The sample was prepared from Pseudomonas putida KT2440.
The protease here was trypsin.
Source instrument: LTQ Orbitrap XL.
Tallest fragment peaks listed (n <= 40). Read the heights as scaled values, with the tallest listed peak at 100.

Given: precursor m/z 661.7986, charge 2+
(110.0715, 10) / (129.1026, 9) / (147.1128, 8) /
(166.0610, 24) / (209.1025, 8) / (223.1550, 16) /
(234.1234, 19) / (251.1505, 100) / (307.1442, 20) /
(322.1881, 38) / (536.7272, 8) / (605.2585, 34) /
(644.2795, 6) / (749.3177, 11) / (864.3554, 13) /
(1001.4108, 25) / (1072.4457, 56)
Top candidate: LHAHDEANQC[+57.0215]K (secure)
Modifications: carbamidomethylation on C10
Matched intensity: 88%
Backbone bonds with an ion: 7 of 10
Source protein: Small ribosomal subunit protein uS17 (rpsQ, Q88QM6)
Position in protein: 47-57
Stretches of unproven order: E6-Q9
Assignments: 251.15 b_2, 1072.45 y_9, 322.19 b_3, 605.26 y_10++, 1001.41 y_8, 307.14 y_2, 223.16 a_2, 864.36 y_7, 749.32 y_6, 110.07 imm(H), 129.10 y_1-H2O, 147.11 y_1, 536.73 y_9++, 209.10 internal-HA